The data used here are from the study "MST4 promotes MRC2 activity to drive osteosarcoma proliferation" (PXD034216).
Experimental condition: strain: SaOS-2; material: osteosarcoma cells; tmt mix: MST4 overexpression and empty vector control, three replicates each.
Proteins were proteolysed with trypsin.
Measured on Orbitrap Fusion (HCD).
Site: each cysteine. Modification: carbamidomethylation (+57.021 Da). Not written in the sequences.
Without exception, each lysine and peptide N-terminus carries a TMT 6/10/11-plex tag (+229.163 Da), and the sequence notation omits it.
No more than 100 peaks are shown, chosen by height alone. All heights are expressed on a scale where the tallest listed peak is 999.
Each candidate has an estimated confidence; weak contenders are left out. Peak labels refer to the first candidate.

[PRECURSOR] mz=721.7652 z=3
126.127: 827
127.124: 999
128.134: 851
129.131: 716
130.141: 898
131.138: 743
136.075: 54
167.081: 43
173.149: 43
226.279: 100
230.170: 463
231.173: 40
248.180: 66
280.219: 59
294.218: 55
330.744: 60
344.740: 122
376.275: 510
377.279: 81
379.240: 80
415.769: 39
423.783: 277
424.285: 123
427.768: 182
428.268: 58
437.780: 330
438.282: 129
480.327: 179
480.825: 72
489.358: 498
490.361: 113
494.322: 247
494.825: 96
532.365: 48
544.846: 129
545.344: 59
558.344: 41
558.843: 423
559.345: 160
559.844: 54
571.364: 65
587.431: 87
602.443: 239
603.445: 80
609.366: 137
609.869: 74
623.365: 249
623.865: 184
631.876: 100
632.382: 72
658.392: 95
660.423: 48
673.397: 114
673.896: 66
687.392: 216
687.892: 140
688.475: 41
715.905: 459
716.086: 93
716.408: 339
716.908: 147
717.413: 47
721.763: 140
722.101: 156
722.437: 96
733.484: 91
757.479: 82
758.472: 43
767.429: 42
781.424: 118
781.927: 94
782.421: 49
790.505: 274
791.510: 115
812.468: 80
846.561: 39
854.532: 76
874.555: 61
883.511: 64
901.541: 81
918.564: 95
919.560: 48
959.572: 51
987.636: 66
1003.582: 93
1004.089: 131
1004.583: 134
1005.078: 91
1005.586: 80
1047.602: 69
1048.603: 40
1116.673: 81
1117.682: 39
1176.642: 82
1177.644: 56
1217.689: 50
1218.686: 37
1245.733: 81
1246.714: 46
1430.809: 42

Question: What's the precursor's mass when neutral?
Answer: Subtract 1.00728 from the m/z and multiply the result by 3: 2162.274 Da.

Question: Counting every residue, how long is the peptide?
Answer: The peptide is 12 residues long.

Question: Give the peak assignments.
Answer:
m/z 376.275: y1 +K
m/z 489.358: y2 +L
m/z 602.443: y3 +I
m/z 733.484: y4 +M
m/z 790.505: y5 +G
m/z 918.564: y6 +Q
m/z 1047.602: y7 +E
m/z 1176.642: y8 +E
m/z 587.431: b1 +K
m/z 294.218: b1^2+
m/z 688.475: b2 +T
m/z 344.740: b2^2+
m/z 874.555: b3 +W
m/z 437.780: b3^2+
m/z 987.636: b4 +L
m/z 494.322: b4^2+
m/z 1116.673: b5 +E
m/z 558.843: b5^2+
m/z 1245.733: b6 +E
m/z 623.365: b6^2+
m/z 687.392: b7^2+ +Q
m/z 1430.809: b8 +G
m/z 715.905: b8^2+
m/z 781.424: b9^2+ +M
m/z 901.541: y6-NH3
m/z 846.561: a3
m/z 716.086: p-NH3^3+
m/z 721.763: p^3+
m/z 230.170: intact tag
m/z 126.127: tag reporter
m/z 127.124: tag reporter
m/z 128.134: tag reporter
m/z 129.131: tag reporter
m/z 130.141: tag reporter
m/z 131.138: tag reporter
m/z 231.173: intact tag isotope
m/z 377.279: y1 isotope
m/z 438.282: b3^2+ isotope
m/z 490.361: y2 isotope
m/z 494.825: b4^2+ isotope
m/z 559.345: b5^2+ isotope
m/z 559.844: b5^2+ 2nd isotope
m/z 603.445: y3 isotope
m/z 623.865: b6^2+ isotope
m/z 687.892: b7^2+ isotope
m/z 716.408: b8^2+ isotope
m/z 716.908: b8^2+ 2nd isotope
m/z 717.413: b8^2+ 3rd isotope
m/z 722.101: p^3+ isotope
m/z 722.437: p^3+ 2nd isotope
m/z 781.927: b9^2+ isotope
m/z 791.510: y5 isotope
m/z 919.560: y6 isotope
m/z 1048.603: y7 isotope
m/z 1117.682: b5 isotope
m/z 1177.644: y8 isotope

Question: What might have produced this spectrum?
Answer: KTWLEEQGMILK - confident, 99%

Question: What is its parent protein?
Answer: DNA ligase 1 (LIG1, P18858), residues 493 to 504.

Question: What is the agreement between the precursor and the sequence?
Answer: Calculation gives m/z 721.7653, hence an error of -0.2 ppm.

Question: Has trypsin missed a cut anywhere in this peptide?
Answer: 1, namely after K1.

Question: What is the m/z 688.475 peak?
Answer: The signal at m/z 688.475 is annotated b2: the first 2 residues (KT), charge 1+.